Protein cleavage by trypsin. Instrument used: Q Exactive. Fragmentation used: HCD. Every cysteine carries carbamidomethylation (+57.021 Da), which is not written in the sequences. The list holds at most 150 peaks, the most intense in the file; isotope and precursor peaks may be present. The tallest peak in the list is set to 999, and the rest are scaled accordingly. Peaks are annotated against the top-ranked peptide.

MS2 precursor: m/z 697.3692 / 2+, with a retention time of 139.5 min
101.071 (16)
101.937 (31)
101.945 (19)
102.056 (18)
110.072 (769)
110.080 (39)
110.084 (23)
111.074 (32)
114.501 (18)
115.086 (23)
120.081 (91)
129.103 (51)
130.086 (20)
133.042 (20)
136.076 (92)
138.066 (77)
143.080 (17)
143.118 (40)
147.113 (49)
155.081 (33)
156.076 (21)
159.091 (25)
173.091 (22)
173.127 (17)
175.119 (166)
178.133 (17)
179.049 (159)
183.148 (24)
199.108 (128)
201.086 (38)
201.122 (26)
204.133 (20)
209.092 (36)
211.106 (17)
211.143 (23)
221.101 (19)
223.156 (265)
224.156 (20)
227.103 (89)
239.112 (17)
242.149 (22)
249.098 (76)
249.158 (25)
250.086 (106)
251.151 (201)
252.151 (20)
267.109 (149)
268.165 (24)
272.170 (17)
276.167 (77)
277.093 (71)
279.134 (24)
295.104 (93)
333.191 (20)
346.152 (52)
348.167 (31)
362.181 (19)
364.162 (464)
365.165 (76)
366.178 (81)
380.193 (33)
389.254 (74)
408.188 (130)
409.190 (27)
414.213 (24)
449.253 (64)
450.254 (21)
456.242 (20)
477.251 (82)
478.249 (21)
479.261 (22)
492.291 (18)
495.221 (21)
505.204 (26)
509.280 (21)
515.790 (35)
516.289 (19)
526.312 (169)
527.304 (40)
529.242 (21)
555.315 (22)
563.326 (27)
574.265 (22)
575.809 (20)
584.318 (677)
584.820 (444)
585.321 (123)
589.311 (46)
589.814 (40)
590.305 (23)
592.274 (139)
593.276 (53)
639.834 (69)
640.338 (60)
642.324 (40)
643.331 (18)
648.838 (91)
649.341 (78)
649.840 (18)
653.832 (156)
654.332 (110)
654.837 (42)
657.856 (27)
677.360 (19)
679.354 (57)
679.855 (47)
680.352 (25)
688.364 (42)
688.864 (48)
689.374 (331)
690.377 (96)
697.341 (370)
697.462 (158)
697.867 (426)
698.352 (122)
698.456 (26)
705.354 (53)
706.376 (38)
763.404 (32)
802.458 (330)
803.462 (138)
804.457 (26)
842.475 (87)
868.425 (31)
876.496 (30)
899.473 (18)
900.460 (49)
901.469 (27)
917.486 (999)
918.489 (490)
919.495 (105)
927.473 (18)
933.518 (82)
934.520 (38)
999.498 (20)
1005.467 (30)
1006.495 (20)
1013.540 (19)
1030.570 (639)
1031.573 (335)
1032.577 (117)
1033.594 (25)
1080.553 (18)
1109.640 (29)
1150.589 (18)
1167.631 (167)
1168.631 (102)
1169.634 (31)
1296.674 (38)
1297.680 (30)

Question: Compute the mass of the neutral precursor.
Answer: With 1.00728 as the proton mass, (m/z − 1.00728) × 2 = 1392.724 Da.

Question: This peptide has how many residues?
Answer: Its length is 11 residues.

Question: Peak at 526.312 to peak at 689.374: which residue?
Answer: Gap: 163.062 | Match: tyrosine (Y) | Residue mass: 163.063

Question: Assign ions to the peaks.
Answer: imm(E) 102.056 | imm(H) 110.072 | imm(H) isotope 111.074 | imm(Y) 136.076 | y1 175.119 | a2 199.108 | b2-H2O 209.092 | int. HI-CO 223.156 | b2 227.103 | int. EH-CO 239.112 | int. EH-H2O 249.098 | int. HI 251.151 | int. HI isotope 252.151 | int. EH 267.109 | y2 276.167 | b3-H2O 346.152 | int. EHI-H2O 362.181 | b3 364.162 | b3 isotope 365.165 | int. HID 366.178 | int. EHI 380.193 | y3 389.254 | int. IYH 414.213 | a4 449.253 | a4 isotope 450.254 | b4 477.251 | b4 isotope 478.249 | int. HIDI 479.261 | int. EHID 495.221 | y4-NH3 509.280 | y8^2+ 515.790 | y8^2+ isotope 516.289 | y4 526.312 | int. DIYH 529.242 | b5-H2O 574.265 | y9-NH3^2+ 575.809 | y9^2+ 584.318 | y9^2+ isotope 584.820 | y9^2+ 2nd isotope 585.321 | b5 592.274 | b5 isotope 593.276 | y10-H2O^2+ 639.834 | y10-H2O^2+ isotope 640.338 | y10^2+ 648.838 | y10^2+ isotope 649.341 | y10^2+ 2nd isotope 649.840 | a6 677.360 | p-H2O^2+ 688.364 | p-H2O^2+ isotope 688.864 | y5 689.374 | y5 isotope 690.377 | b6 705.354 | y6 802.458 | y6 isotope 803.462 | b7 868.425 | y7-H2O 899.473 | y7-NH3 900.460 | y7-NH3 isotope 901.469 | y7 917.486 | y7 isotope 918.489 | y7 2nd isotope 919.495 | y8-NH3 1013.540 | y8 1030.570 | y8 isotope 1031.573 | y8 2nd isotope 1032.577 | y9 1167.631 | y9 isotope 1168.631 | y9 2nd isotope 1169.634 | y10 1296.674 | y10 isotope 1297.680

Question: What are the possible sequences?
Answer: PEHIDIYHLTR
Posterior probability: 0.90

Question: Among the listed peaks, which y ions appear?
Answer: y1, y2, y3, y4, y5, y6, y7, y8, y9 and y10.

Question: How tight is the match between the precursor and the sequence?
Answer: Compared with the calculated m/z (697.3648), the error amounts to +6.3 ppm.

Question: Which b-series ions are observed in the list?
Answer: b2, b3, b4, b5, b6 and b7.